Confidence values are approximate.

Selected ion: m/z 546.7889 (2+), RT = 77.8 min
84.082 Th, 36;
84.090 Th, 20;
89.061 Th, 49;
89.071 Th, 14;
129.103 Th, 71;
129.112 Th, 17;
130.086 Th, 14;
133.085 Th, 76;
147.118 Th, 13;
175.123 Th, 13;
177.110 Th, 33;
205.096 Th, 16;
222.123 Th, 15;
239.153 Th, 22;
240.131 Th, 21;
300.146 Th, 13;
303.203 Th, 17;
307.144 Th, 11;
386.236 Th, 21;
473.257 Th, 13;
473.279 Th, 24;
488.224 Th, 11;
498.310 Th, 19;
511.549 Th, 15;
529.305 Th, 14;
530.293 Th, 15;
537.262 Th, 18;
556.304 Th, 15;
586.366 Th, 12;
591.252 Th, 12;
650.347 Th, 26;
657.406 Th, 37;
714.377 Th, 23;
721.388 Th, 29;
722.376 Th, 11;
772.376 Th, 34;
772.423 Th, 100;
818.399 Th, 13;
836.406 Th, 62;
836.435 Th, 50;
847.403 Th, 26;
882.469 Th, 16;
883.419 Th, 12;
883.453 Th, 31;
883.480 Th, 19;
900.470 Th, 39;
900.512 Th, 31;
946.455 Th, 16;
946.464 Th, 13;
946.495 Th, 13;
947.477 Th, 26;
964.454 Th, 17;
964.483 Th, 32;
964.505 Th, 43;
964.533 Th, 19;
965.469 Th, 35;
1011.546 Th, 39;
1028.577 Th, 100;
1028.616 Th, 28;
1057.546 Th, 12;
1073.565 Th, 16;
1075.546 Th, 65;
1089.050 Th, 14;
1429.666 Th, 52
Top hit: KQDALSM[+15.9949]GVK
Match confidence: almost certain
Calculated mass: 1091.5645 Da
Precursor mass error: -1.1 ppm
Explained intensity: 28%
Bond coverage: 8 of 9
Measured neutral mass: 1091.563 Da
Annotation: 129.103 y1-H2O, 130.086 y1-NH3, 239.153 b2-H2O, 240.131 b2-NH3, 303.203 y3, 386.236 y4-CH4SO, 537.262 y5, 556.304 b5, 650.347 y6, 721.388 y7, 772.376 b7-H2O, 818.399 y8-H2O, 836.406 y8, 847.403 b8, 882.469 b9-CH4SO, 900.470 y9-CH4SO, 946.464 b9, 964.483 y9

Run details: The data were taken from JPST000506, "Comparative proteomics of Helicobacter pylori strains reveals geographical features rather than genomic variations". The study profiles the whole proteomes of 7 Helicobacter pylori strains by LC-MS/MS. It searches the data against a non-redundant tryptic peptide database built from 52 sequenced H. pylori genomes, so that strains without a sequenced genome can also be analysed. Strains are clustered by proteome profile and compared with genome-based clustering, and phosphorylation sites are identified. The sample: organism: Helicobacter pylori. Peptides were generated by digestion with trypsin.